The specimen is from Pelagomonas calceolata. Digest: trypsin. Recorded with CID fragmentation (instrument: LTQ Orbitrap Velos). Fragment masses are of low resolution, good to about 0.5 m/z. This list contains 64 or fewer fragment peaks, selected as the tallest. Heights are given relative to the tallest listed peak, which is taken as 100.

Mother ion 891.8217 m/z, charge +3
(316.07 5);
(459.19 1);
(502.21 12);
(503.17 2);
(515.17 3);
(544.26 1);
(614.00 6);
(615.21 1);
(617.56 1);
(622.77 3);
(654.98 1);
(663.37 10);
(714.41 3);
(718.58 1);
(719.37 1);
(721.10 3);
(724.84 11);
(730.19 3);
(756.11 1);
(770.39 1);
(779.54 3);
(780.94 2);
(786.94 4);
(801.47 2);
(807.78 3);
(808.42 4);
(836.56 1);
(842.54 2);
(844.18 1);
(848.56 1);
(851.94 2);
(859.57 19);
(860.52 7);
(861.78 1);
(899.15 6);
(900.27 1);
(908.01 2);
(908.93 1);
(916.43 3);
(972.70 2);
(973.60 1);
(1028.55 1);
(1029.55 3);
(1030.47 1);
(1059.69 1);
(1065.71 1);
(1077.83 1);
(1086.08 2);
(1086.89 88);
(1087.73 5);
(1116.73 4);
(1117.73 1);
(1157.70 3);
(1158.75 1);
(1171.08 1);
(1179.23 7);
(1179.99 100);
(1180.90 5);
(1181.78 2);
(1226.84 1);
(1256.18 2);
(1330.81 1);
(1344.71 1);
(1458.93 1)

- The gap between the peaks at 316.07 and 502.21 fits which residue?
  Spacing 186.14 -> tryptophan (W), residue mass 186.08.

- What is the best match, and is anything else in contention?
  * [TMT6plex]-QTPSASDLQSVDVGSLK[TMT6plex]WPSL	99%

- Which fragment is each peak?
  [(316.07, "y3+"), (502.21, "y4+"), (503.17, "y4+ isotope"), (614.00, "b10-H2O++"), (622.77, "b10++"), (663.37, "b11-H2O++"), (714.41, "b5+"), (721.10, "b12-H2O++"), (779.54, "b13++"), (801.47, "b6+"), (859.57, "y5+"), (860.52, "y5+ isotope"), (899.15, "b16-H2O++"), (908.01, "b16++"), (916.43, "b7+"), (972.70, "y6+"), (973.60, "y6+ isotope"), (1029.55, "b8+"), (1030.47, "b8+ isotope"), (1086.89, "b17++"), (1116.73, "y8+"), (1117.73, "y8+ isotope"), (1157.70, "b9+"), (1158.75, "b9+ isotope"), (1179.99, "b18++"), (1330.81, "y10+")]